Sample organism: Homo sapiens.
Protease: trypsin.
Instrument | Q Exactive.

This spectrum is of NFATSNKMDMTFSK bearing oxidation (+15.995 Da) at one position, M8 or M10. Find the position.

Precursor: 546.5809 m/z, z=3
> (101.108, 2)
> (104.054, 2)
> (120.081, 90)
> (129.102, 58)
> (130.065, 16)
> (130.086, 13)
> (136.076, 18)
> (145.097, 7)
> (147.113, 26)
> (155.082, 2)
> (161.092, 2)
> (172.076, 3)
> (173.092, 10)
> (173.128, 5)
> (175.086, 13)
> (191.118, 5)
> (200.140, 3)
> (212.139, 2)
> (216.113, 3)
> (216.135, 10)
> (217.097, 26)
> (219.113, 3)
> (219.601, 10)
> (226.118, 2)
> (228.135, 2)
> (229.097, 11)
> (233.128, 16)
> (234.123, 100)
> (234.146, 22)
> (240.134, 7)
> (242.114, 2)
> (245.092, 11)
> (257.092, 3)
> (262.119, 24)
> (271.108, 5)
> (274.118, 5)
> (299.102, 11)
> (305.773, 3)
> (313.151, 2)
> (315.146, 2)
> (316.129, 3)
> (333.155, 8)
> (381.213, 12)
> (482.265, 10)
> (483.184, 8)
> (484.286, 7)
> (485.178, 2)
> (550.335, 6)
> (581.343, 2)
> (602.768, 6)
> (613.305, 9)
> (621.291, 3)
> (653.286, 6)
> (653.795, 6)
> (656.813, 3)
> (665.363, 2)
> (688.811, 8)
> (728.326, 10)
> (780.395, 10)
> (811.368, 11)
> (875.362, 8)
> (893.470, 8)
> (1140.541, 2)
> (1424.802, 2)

site: M8 | peptide: NFATSNKM[Oxidation]DMTFSK. The modification must be on M8, not on M10, to fit y5 at 613.305 and y6 at 728.326.

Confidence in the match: almost certain
Fragment matches: {"147.113": "y1", "234.146": "y2", "381.213": "y3", "482.265": "y4", "613.305": "y5", "728.326": "y6", "875.362": "y7", "602.768": "y10 2+", "653.286": "y11 2+", "688.811": "y12 2+", "262.119": "b2", "333.155": "b3", "129.102": "y1-H2O", "130.086": "y1-NH3", "216.135": "y2-H2O", "811.368": "y7-CH4SO", "1140.541": "y10-CH4SO", "621.291": "y11-CH4SO 2+", "656.813": "y12-CH4SO 2+", "245.092": "b2-NH3", "315.146": "b3-H2O", "316.129": "b3-NH3", "234.123": "a2", "145.097": "AT-CO internal", "155.082": "AT-H2O internal", "173.092": "AT internal", "191.118": "FA-CO internal", "219.113": "FA internal", "101.108": "immonium K", "104.054": "immonium M", "120.081": "immonium F"}